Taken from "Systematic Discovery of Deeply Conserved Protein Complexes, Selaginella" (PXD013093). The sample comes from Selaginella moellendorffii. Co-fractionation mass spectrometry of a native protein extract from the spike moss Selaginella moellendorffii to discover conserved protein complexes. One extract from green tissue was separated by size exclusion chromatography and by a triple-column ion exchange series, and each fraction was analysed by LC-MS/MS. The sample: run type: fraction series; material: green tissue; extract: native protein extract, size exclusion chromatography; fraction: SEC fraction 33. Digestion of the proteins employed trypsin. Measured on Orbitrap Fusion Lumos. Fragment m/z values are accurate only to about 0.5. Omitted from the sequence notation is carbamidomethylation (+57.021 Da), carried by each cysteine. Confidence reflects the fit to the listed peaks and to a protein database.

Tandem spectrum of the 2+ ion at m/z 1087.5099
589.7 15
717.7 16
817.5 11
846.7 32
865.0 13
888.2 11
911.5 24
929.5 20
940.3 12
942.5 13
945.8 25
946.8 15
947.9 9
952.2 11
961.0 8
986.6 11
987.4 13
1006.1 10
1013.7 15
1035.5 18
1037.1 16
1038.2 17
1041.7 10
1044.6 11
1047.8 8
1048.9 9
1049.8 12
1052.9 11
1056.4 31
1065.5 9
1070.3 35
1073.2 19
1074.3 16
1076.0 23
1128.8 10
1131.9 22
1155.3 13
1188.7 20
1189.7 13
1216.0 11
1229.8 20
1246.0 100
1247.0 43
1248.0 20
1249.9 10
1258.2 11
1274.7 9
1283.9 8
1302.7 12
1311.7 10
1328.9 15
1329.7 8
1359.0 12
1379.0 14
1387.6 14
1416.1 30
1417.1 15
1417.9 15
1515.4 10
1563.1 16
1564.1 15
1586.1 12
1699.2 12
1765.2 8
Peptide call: DFM[Oxidation]DSFGLGGWVEQISELK (0.99)
Mods: oxidation on M3
Elemental formula: C98H144N22O32S
Backbone bonds with an ion: 11 of 18
Measured neutral mass: 2173.005 Da
Stretches of unproven order: D1-M3, D4-S5, I15-K19
What each peak is:
* 589.7 = y5
* 717.7 = y6
* 846.7 = y7
* 911.5 = b8-H2O
* 929.5 = b8
* 945.8 = y8
* 946.8 = y8 13C
* 986.6 = b9
* 1131.9 = y9
* 1188.7 = y10
* 1189.7 = y10 13C
* 1229.8 = b11
* 1246.0 = y11
* 1247.0 = y11 13C
* 1328.9 = b12
* 1359.0 = y12
* 1416.1 = y13
* 1417.1 = y13 13C
* 1563.1 = y14
* 1564.1 = y14 13C
* 1765.2 = y16